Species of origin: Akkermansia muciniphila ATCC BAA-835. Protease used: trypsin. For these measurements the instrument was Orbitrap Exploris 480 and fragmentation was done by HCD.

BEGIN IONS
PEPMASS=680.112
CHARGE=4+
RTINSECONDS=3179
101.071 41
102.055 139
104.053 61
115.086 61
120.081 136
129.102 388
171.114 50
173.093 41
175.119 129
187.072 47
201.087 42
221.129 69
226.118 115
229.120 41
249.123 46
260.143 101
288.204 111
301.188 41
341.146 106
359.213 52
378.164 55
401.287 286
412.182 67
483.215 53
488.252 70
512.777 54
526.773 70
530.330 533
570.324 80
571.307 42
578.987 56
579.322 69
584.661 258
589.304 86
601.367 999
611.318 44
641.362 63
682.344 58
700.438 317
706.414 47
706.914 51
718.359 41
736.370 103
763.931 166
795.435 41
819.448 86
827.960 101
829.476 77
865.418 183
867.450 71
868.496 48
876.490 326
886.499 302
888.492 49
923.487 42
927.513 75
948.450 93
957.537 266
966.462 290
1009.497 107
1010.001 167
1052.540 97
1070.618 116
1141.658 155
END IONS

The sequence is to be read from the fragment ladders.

The neutral mass is 2716.419 Da for the 4+ precursor at m/z 680.112.

For the y series, read from the C-terminus and start from water plus a proton (19.018):
y1 175.119: +156.101 = R
y2 288.204: +113.085 = L/I
y3 401.287: +113.083 = L/I
y4 530.330: +129.043 = E
y5 601.367: +71.037 = A
y6 700.438: +99.071 = V
y7 829.476: +129.038 = E
y8 886.499: +57.023 = G
y9 957.537: +71.038 = A
y10 1070.618: +113.081 = L/I
y11 1141.658: +71.040 = A
Taking the last y ion from MH+ leaves 1575.77 = a gap of unknown composition

From a start of one proton (1.007), the b ions read from the N-terminal end:
b2 260.143: +259.136 = a gap that fits K + M (order open)
b3 359.213: +99.070 = V
b4 488.252: +129.039 = E
b5 589.304: +101.052 = T
b6 736.370: +147.066 = F
b7 865.418: +129.048 = E
b8 966.462: +101.044 = T

Between the cleavages of b 966.462 and y 1141.658, by the precursor mass: 610.31 = a gap of unknown composition

The steps fix [259.136]VETFET[610.31]ALAGEVAELLR, where a mass stands for residues that they leave open. Any L could be I.

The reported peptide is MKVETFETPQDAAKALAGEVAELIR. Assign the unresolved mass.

259.136 Da is MK, whose residues add up to 259.135.
610.31 Da is PQDAAK, whose residues add up to 610.307.
Total: 2716.411 Da calculated, 2716.419 Da from the precursor.

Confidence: high
Peak labels: 101.071 imm Q; 102.055 imm E; 104.053 imm M; 120.081 imm F; 171.114 internal VA; 173.093 internal AE-CO; 175.119 y1; 187.072 internal DA; 201.087 internal AE; 221.129 internal TF-CO; 226.118 internal PQ; 229.120 internal VE; 249.123 internal TF; 260.143 b2; 288.204 y2; 301.188 y5(2+); 341.146 internal PQD; 359.213 b3; 378.164 internal ETF; 401.287 y3; 412.182 internal PQDA; 488.252 b4; 530.330 y4; 584.661 y17(3+); 589.304 b5; 601.367 y5; 611.318 b17(3+); 700.438 y6; 706.414 y14(2+); 706.914 y14(2+) M+1; 718.359 b6-H2O; 736.370 b6; 763.931 y15(2+); 819.448 y16-NH3(2+); 827.960 y16(2+); 829.476 y7; 865.418 b7; 868.496 y8-H2O; 876.490 y17(2+); 886.499 y8; 948.450 b8-H2O; 957.537 y9; 966.462 b8; 1009.497 b19(2+); 1010.001 b19(2+) M+1; 1070.618 y10; 1141.658 y11